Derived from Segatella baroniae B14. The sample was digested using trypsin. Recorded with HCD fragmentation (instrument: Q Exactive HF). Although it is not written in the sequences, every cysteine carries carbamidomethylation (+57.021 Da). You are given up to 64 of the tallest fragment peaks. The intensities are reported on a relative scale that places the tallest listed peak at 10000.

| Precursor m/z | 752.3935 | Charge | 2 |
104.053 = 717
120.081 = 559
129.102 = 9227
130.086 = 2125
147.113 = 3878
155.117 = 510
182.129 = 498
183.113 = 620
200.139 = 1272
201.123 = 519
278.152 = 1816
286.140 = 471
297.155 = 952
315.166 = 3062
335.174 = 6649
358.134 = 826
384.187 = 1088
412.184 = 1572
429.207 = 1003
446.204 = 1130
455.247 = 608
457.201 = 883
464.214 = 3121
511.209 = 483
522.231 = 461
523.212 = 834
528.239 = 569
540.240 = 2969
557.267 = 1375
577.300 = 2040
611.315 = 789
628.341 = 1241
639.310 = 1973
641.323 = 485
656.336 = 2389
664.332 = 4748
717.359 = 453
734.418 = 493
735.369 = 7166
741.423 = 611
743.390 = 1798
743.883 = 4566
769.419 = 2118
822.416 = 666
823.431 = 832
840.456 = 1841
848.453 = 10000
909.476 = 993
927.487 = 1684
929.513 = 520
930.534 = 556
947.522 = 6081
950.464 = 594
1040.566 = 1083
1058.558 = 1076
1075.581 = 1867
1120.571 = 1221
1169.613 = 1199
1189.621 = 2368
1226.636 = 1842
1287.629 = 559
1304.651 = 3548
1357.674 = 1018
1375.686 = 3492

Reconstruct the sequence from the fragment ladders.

Neutral mass 1502.772 Da (precursor m/z 752.3935, 2+).

y series (read from the C-terminus; start 19.018, water plus a proton):
y1 147.113: +128.095 = K
y2 278.152: +131.039 = M
y3 335.174: +57.022 = G
y4 464.214: +129.040 = E
y5 577.300: +113.086 = L/I
y6 664.332: +87.032 = S
y7 735.369: +71.037 = A
y8 848.453: +113.084 = L/I
y9 947.522: +99.069 = V
y10 1075.581: +128.059 = Q
y11 1189.621: +114.040 = N
y12 1304.651: +115.030 = D
y13 1375.686: +71.035 = A
Beyond the last y ion, up to the whole peptide (MH+): 128.09 = K

b series, N-terminal residue first, counted from a proton (1.007):
b2 200.139: +199.132 = tentatively A + K, order unknown
b3 315.166: +115.027 = D
b4 429.207: +114.041 = N
b5 557.267: +128.060 = Q
b6 656.336: +99.069 = V
b7 769.419: +113.083 = L/I
b8 840.456: +71.037 = A
b9 927.487: +87.031 = S
b10 1040.566: +113.079 = L/I
b11 1169.613: +129.047 = E
b12 1226.636: +57.023 = G
b13 1357.674: +131.038 = M
Final b -> MH+ less water: 128.10 = K

The peptide matched here is KADNQVLASLEGMK; its mass is calculated as 1502.776 Da. Note that the steps do not separate L from I.

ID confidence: 99%
Peak annotations:
147.113	y1+
278.152	y2+
335.174	y3+
464.214	y4+
577.300	y5+
664.332	y6+
735.369	y7+
848.453	y8+
947.522	y9+
1075.581	y10+
1189.621	y11+
1304.651	y12+
1375.686	y13+
200.139	b2+
315.166	b3+
429.207	b4+
557.267	b5+
656.336	b6+
769.419	b7+
840.456	b8+
927.487	b9+
1040.566	b10+
1169.613	b11+
1226.636	b12+
1357.674	b13+
129.102	y1-H2O+
130.086	y1-NH3+
446.204	y4-H2O+
717.359	y7-H2O+
929.513	y9-H2O+
1058.558	y10-NH3+
1287.629	y12-NH3+
182.129	b2-H2O+
183.113	b2-NH3+
297.155	b3-H2O+
412.184	b4-NH3+
540.240	b5-NH3+
639.310	b6-NH3+
823.431	b8-NH3+
909.476	b9-H2O+
455.247	b9-H2O++
628.341	a6+
741.423	a7+
743.390	prec-H2O++
743.883	prec-NH3++
201.123	int(SL)
358.134	int(DNQ)
457.201	int(DNQV)
104.053	Imm-M